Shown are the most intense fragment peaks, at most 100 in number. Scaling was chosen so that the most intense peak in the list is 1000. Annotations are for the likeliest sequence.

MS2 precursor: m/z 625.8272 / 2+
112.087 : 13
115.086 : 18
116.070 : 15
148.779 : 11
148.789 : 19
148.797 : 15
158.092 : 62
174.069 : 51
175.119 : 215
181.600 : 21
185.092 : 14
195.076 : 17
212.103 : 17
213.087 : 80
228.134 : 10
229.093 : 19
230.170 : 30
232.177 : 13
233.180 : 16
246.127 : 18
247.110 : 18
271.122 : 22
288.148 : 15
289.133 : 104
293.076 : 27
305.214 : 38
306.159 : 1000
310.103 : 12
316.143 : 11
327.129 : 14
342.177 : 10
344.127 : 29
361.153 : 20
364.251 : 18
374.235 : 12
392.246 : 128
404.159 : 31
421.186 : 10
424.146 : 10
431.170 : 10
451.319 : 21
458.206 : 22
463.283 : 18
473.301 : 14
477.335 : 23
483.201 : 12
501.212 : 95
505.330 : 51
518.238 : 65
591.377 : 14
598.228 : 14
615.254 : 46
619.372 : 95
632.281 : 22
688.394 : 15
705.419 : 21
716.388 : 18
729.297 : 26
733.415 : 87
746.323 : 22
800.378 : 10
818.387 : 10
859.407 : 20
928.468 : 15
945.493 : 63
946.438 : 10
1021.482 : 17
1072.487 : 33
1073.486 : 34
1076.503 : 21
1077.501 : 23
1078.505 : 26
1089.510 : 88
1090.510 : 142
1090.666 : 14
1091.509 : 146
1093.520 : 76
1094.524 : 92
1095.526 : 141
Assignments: 175.12 y1, 306.16 y2, 421.19 y3, 518.24 y4, 632.28 y5, 746.32 y6, 859.41 y7, 392.25 b1, 505.33 b2, 619.37 b3, 733.42 b4, 945.49 b6, 158.09 y1-17, 288.15 y2-18, 289.13 y2-17, 404.16 y3-17, 501.21 y4-17, 615.25 y5-17, 729.30 y6-17, 716.39 b4-17, 928.47 b6-17, 364.25 a1, 477.34 a2, 591.38 a3, 705.42 a4, 185.09 int. PD-28, 212.10 int. NP, 213.09 int. PD, 228.13 int. IN, 229.09 int. NN, 327.13 int. NPD, 342.18 int. INN, 344.13 int. PDM, 112.09 R-17 immonium, 305.21 tag ion
Call: (+304.21)-SINNPDMR 99%
Calculated monoisotopic mass: 1249.6410 Da
Matched intensity: 64%
Bond coverage: 7 of 7
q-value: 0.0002
Organism: Mus musculus
Precursor neutral mass: 1249.640 Da
Order not shown by the fragments: none

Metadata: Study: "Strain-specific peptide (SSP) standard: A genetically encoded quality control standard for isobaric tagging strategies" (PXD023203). Sample from Mus musculus. Conditions of this sample: material: liver; mixed channels: liver from 8 mouse strains (129S1/SvImJ, A/J, C57BL/6J, CAST/EiJ, NOD/ShiLtJ, NZO/HlLtJ, PWK/PhJ, WSB/EiJ). Enzyme used for proteolysis: trypsin. Peptides were fragmented with HCD and the spectra were recorded on Orbitrap Eclipse.